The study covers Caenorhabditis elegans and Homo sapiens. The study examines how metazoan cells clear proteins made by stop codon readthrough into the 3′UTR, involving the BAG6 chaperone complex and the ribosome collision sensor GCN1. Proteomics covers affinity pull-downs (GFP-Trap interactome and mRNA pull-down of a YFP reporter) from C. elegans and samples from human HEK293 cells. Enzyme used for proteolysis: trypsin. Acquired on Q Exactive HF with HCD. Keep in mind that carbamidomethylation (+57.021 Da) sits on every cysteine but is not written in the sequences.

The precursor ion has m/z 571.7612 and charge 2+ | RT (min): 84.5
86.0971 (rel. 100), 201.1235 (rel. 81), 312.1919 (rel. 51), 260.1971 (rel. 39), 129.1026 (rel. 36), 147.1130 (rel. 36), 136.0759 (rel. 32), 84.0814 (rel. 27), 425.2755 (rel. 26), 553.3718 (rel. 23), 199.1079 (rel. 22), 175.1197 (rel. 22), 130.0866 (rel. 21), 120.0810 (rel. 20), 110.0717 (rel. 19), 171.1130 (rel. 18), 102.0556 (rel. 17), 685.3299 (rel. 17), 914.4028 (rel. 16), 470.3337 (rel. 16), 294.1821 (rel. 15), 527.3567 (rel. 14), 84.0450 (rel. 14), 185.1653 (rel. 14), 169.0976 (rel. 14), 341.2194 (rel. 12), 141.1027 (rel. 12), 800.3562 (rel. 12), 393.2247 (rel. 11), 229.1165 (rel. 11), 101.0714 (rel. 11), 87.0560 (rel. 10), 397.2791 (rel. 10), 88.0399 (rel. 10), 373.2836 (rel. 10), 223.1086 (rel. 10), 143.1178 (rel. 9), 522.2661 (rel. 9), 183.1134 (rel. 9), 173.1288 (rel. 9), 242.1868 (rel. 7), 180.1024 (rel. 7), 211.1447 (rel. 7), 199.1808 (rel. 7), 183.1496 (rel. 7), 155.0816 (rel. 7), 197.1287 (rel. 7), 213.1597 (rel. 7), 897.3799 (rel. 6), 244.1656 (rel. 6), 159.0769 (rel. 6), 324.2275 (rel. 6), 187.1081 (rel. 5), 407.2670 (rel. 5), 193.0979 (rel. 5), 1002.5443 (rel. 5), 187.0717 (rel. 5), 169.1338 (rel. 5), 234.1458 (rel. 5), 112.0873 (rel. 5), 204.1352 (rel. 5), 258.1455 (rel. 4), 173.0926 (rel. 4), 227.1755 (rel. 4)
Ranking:
- DLNDYEFAR (prob. 0.99)
Elemental formula: C50H71N13O18
Theoretical neutral mass: 1141.5040 Da
Precursor error: +3.4 ppm
Backbone bonds with an ion: 6 of 8
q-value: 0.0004
Residues the ladder does not order: D1-L2, F7-A8
Explained peaks: Imm-E-H2O 84.0450, Imm-L/I 86.0971, Imm-N 87.0560, a1 88.0399, Imm-E 102.0556, Imm-R-NH3 112.0873, Imm-F 120.0810, Imm-Y 136.0759, y1 175.1197, a2 201.1235, b2 229.1165, y3 393.2247, y4 522.2661, y5 685.3299, y6 800.3562, y7 914.4028